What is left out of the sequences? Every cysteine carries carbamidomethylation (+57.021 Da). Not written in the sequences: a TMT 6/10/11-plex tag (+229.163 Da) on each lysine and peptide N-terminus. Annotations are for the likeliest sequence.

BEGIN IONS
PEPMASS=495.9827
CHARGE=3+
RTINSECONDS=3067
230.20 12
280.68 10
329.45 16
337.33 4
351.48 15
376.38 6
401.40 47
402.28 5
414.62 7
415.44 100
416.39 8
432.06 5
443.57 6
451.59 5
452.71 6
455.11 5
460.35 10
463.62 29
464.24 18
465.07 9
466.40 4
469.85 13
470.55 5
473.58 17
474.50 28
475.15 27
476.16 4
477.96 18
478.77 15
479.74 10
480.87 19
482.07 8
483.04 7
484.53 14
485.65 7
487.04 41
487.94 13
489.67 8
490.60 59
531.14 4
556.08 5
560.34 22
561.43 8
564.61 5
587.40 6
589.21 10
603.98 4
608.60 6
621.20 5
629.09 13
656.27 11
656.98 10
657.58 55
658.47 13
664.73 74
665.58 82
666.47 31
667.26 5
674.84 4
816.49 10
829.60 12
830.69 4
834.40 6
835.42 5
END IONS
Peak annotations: b(3)²⁺ = 415.44; y(4) = 657.58; y(3) = 560.34; b(4)²⁺ = 464.24; y(4)²⁺ = 329.45; b(2)²⁺ = 351.48; y(4) isotope = 658.47; b(3) = 829.60; y(3) isotope = 561.43; y(1) = 376.38; b(1) = 587.40; b(6)²⁺ = 556.08; b(3) isotope = 830.69
Top candidate: KNQPPSK, near certain
Modifications: only the fixed ones
Calculated mass: 1484.9283 Da
Precursor mass error: -1.4 ppm
Explained intensity: 27%
Cleavages seen: 5 of 6
Organism: Homo sapiens
Measured neutral mass: 1484.926 Da
Residues whose order the peaks leave open: P5-S6

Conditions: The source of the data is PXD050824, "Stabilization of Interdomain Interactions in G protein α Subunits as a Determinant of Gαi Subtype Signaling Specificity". The sample material stems from Homo sapiens. For digestion, trypsin was used. The instrument was Orbitrap Fusion, and the fragmentation method was CID. Fragment tolerance: 0.5 m/z.